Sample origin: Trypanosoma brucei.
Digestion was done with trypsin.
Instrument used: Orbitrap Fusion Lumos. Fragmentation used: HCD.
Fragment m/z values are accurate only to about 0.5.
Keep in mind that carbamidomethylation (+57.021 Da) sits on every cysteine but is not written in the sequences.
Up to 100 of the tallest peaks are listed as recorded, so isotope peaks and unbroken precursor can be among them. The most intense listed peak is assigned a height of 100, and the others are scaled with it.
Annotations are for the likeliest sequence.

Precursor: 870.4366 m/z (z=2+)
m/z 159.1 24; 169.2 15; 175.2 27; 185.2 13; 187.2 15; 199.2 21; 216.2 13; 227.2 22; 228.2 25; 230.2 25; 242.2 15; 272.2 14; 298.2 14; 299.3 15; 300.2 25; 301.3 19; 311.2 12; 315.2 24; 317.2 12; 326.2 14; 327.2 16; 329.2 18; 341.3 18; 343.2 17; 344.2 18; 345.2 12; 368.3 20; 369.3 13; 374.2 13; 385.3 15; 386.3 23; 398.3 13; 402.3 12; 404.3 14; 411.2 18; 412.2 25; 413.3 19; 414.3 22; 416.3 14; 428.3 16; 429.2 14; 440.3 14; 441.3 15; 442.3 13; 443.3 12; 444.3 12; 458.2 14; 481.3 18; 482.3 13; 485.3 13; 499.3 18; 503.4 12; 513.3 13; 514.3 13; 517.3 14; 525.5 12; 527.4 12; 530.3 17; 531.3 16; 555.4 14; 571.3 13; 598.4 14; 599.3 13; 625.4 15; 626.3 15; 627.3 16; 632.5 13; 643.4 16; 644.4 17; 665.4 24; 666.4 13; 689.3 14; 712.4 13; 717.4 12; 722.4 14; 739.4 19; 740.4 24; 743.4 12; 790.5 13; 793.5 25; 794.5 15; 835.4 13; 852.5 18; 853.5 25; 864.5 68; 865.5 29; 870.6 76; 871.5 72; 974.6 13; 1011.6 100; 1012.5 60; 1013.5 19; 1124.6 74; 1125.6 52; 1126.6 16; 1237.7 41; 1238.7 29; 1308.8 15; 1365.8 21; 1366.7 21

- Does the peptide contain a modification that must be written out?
  No modifications to list.

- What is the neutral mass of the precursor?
  Subtract 1.00728 from the m/z and multiply the result by 2: 1738.859 Da.

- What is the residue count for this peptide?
  It contains 16 residues.

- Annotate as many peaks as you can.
  175.2: y1 +R, 374.2: y3 +AQ, 665.4: y5 +CM, 793.5: y6 +Q, 864.5: y7 +A, 1011.6: y8 +F, 1124.6: y9 +L, 1237.7: y10 +L, 1308.8: y11 +A, 1365.8: y12 +G, 187.2: b2 +VS, 503.4: b6, 169.2: b2-H2O, 414.3: b5-H2O, 485.3: b6-H2O, 598.4: b7-H2O, 159.1: a2, 404.3: a5, 666.4: y5 M+1, 794.5: y6 M+1, 865.5: y7 M+1, 1012.5: y8 M+1, 1125.6: y9 M+1, 1238.7: y10 M+1

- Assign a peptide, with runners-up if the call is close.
  VSSTGALLFAQCMAQR (very high)

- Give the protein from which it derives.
  Archaic translocase outer mitochondrial membrane 40 (Tb09.211.1240, Q38E31), residues 150 to 165.

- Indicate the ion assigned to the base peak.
  m/z 1011.6, ion y8, the last 8 residues (FAQCMAQR), charge 1+.